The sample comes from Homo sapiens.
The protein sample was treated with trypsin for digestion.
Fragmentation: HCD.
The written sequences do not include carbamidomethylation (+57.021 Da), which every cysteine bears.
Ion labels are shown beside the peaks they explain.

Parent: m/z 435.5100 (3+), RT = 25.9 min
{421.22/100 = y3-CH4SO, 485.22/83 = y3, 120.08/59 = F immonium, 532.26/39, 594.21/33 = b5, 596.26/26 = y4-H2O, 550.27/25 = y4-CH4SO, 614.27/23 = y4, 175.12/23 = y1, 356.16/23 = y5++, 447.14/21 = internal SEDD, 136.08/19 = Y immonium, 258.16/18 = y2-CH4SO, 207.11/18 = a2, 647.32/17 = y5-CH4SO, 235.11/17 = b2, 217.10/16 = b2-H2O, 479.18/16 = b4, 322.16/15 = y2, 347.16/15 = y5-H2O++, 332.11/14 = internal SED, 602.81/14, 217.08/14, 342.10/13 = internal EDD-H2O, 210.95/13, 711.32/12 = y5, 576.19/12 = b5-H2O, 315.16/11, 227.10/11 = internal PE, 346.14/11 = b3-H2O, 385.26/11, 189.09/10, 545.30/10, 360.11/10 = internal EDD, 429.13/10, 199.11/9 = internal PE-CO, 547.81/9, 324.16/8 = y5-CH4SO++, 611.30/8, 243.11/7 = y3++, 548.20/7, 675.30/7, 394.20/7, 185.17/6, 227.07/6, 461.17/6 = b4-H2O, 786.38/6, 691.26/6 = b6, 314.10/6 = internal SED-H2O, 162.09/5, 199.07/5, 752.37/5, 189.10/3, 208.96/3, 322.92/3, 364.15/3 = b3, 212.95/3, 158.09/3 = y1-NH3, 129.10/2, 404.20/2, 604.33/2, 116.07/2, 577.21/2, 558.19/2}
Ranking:
1. FSEDDPEYM[+15.9949]R - 0.99
Elemental formula: C55H77N13O22S
Precursor mass error: +4.2 ppm
Protein's organism: Homo sapiens